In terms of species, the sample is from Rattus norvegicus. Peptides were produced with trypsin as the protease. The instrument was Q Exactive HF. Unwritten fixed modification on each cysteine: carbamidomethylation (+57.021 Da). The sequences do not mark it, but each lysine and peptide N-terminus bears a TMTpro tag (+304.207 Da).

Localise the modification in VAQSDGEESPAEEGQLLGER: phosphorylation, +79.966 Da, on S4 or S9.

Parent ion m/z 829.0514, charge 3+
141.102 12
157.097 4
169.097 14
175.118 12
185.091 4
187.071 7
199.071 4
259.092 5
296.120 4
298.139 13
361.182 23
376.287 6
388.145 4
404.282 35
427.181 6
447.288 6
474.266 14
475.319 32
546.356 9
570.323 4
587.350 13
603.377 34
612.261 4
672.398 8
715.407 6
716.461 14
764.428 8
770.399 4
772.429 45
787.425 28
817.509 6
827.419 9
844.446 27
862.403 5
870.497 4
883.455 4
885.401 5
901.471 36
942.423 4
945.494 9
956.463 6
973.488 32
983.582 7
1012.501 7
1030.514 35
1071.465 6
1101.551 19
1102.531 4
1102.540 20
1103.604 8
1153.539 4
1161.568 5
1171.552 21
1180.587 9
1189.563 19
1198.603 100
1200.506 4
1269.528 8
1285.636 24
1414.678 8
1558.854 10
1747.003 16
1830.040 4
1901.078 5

The modification sits at S4, so the peptide is VAQS[Phospho]DGEESPAEEGQLLGER. b7 at 1071.465, y12 at 1285.636 and y13 at 1414.678 can be matched with the modification on S4, but not with it on S9.

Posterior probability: 0.99
Fragment ions: {"141.10": "internal-PA-CO", "157.10": "internal-SP-CO", "169.10": "internal-PA", "175.12": "y1", "185.09": "internal-SP", "187.07": "internal-GE", "259.09": "internal-EE", "298.14": "internal-PAE", "361.18": "y3", "376.29": "a1", "404.28": "b1", "427.18": "internal-PAEE", "474.27": "y4", "475.32": "b2", "570.32": "y5-NH3", "587.35": "y5", "603.38": "b3", "612.26": "internal-PAEEGQ", "672.40": "b4-H3PO4", "715.41": "y6", "772.43": "y7", "787.43": "b5-H3PO4", "844.45": "b6-H3PO4", "883.46": "y8-H2O", "885.40": "b5", "901.47": "y8", "942.42": "b6", "973.49": "b7-H3PO4", "1012.50": "y9-H2O", "1030.51": "y9", "1071.47": "b7", "1101.55": "y10", "1102.53": "b8-H3PO4", "1180.59": "y11-H2O", "1189.56": "b9-H3PO4", "1198.60": "y11", "1200.51": "b8", "1269.53": "b9-H2O", "1285.64": "y12", "1414.68": "y13"}